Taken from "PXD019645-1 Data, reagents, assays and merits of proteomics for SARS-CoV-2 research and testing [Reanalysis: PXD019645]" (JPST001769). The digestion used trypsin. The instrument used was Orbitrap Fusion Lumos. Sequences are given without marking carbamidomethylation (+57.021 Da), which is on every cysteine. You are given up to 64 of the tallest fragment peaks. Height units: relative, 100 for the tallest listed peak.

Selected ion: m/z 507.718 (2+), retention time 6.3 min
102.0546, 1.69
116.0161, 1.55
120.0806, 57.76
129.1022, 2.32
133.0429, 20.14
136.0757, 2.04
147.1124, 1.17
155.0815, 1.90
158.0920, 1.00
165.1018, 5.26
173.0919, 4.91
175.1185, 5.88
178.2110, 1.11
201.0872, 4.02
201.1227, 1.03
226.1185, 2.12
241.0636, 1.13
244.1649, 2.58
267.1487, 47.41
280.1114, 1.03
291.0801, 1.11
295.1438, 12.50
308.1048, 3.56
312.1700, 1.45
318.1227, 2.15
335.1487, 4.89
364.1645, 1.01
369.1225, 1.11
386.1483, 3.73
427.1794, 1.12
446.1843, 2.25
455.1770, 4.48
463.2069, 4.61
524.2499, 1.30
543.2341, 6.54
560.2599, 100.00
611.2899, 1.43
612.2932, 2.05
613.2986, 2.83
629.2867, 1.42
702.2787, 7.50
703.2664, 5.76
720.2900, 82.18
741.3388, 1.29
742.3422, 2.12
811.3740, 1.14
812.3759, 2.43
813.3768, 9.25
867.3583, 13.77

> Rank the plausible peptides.
FFCPQCR
How sure: very high, 99%

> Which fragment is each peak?
imm(F) 120.08, imm(C(cam)) 133.04, y1-17 158.09, y1 175.12, int(PQ) 226.12, a2 267.15, int(FC-28) 280.11, b2 295.14, int(FC) 308.10, y2-17 318.12, y2 335.15, int(CPQ) 386.15, a3 427.18, y3-17 446.18, b3 455.18, y3 463.21, y4-17 543.23, y4 560.26, y5-17 703.27, y5 720.29, y6 867.36

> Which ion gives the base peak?
m/z: 560.2599 | Ion: y4 | Description: the last 4 residues (PQCR), charge 1+

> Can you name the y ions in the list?
y1, y2, y3, y4, y5 and y6.

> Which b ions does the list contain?
b2 and b3.

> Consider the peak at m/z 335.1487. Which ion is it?
The ion observed at m/z 335.1487 is y2. It represents the last 2 residues (CR), charge 1+.